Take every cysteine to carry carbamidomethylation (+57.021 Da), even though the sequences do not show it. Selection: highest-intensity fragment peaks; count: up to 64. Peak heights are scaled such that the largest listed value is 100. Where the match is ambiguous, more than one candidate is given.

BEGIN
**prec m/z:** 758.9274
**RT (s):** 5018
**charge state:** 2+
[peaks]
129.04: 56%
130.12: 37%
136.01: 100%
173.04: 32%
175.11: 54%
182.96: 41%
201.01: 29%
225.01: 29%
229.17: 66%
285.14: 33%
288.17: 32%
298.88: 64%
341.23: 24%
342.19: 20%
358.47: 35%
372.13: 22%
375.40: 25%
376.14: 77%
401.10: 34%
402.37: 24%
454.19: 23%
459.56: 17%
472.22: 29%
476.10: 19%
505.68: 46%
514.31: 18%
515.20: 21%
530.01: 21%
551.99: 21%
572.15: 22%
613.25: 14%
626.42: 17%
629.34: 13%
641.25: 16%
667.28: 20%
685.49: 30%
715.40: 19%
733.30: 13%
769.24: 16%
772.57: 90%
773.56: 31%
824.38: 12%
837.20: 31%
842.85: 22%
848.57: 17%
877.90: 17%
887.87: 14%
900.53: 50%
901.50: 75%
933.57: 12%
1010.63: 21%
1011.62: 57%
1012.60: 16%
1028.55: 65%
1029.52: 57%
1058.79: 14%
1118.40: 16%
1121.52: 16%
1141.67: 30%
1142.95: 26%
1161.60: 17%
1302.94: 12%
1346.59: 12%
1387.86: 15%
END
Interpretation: LDFIQQSGNLIIR
Conf.: very high, 99%
PTMs: none
Formula: C68H113N19O20
Monoisotopic mass: 1515.8409 Da
Error: -0.4 ppm
Bonds covered: 10 of 12
Protein: Carcinoembryonic antigen-related cell adhesion molecule 1 (si:ch211-213a13.1, A0A140LG91)
Protein positions: 264-276
Interpreted peaks:
y1 175.11
a2 201.01
b2 229.17
y2 288.17
b3 376.14
y3 401.10
b4-NH3 472.22
y4 514.31
y6 685.49
y7 772.57
y7 iso1 773.56
y8 900.53
y9-H2O 1010.63
y9 1028.55
y10 1141.67

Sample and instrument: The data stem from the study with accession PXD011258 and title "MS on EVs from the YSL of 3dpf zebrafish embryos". Taxon: Danio rerio. Proteins were digested with trypsin. Instrument: LTQ Orbitrap, HCD. Fragment masses are of low resolution, good to about 0.5 m/z.